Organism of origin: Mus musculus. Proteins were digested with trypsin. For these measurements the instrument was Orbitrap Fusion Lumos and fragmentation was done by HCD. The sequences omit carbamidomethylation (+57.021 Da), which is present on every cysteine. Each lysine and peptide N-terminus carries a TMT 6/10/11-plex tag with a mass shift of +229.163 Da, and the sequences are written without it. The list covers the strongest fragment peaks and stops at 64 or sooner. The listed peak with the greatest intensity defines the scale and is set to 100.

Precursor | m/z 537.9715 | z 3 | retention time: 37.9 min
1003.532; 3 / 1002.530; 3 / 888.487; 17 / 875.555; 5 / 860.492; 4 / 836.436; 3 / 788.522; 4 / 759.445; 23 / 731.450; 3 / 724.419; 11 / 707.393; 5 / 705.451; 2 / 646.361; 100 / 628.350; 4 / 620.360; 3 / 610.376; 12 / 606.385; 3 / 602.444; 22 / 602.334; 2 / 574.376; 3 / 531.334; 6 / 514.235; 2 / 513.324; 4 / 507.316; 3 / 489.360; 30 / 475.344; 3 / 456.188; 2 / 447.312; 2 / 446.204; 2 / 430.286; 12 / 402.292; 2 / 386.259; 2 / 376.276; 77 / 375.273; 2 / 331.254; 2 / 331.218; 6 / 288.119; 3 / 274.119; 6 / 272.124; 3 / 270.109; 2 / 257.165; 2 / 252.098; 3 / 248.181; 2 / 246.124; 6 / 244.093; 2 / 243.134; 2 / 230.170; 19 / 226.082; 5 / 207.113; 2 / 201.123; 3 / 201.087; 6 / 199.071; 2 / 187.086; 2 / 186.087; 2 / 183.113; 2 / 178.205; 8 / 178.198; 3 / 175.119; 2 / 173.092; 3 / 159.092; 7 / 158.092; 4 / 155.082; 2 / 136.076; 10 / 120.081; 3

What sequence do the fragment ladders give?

The precursor is at m/z 537.9715, its charge is 3+, and its neutral mass is 1610.893 Da.

y series, C-terminal residue first, counted from water plus a proton (19.018):
y1 376.276: +357.258 = K(+229.16)
y3 610.376: +234.100 = a gap consistent with A + Y, or F + S, or H + P
y4 724.419: +114.043 = N
Gap between the last y ion and the whole peptide (MH+): 887.48 = a stretch that the mass alone does not identify

b series, N-terminal end first, starting from the mass of a proton (1.007):
b1 331.218: +330.211 = T with the terminal +229.16
b2 430.286: +99.068 = V
b3 531.334: +101.048 = T
b4 646.361: +115.027 = D
b5 759.445: +113.084 = L/I
b6 888.487: +129.042 = E
b7 1002.530: +114.043 = N
What is left from the last b ion to MH+ less water: 591.36 = a stretch that the mass alone does not identify

What the steps support is TVTDLEN[234.100 Da]K; they leave the rest open. Read L as L or I.

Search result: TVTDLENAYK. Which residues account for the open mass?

- AY: calculated 234.100, observed 234.100
The peptide's calculated mass is 1610.892 Da.

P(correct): 0.98
Ion assignments: Y immonium (136.076), internal NA-CO (158.092), internal VT-H2O (183.113), internal NA (186.087), internal VT (201.123), internal EN-H2O (226.082), cleaved tag (230.170), internal LE (243.134), internal EN (244.093), b1 (331.218), y1 (376.276), a2 (402.292), b2 (430.286), b3-H2O (513.324), b3 (531.334), y3 (610.376), b4-H2O (628.350), b4 (646.361), y4-NH3 (707.393), y4 (724.419), a5 (731.450), b5 (759.445), y5-NH3 (836.436), a6 (860.492), b6 (888.487), b7 (1002.530), b7 iso1 (1003.532)